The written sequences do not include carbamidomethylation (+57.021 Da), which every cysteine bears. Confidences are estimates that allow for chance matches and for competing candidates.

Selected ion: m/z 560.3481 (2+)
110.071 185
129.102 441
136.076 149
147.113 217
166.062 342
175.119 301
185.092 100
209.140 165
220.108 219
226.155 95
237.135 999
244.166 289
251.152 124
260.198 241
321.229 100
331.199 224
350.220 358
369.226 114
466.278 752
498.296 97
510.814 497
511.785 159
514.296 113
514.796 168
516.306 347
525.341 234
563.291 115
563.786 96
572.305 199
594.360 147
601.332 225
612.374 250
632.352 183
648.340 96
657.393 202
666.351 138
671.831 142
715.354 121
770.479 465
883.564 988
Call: VHLIVQVSPK
Certainty: 0.99
Modified residues: none
Calculated mass: 1118.6812 Da
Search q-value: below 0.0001
From protein: Neurotrimin (Ntm, Q99PJ0)
Protein positions: 128-137
Measured neutral mass: 1118.682 Da
Order not fixed by the main ion series: V5-V7
Labelled peaks: 110.071: imm H | 129.102: y1-H2O | 147.113: y1 | 185.092: int(SP) | 209.140: a2 | 226.155: y2-H2O | 237.135: b2 | 244.166: y2 | 251.152: int(HL) | 331.199: y3 | 350.220: b3 | 510.814: y9^2 | 657.393: y6 | 770.479: y7 | 883.564: y8

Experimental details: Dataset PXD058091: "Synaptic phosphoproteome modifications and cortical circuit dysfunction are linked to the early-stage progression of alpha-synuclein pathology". The sample comes from Mus musculus. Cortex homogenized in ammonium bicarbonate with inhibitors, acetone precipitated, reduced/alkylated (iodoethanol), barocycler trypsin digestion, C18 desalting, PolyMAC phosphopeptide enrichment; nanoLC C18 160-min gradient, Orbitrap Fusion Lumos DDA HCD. Sample conditions: strain: C57; material: sensorimotor cortex homogenate; treatment: alpha-synuclein preformed fibrils; time: 3 months post-injection; extract: phosphopeptide enrichment (PolyMAC). Protease: trypsin. MS/MS on Orbitrap Fusion Lumos, fragmentation by HCD.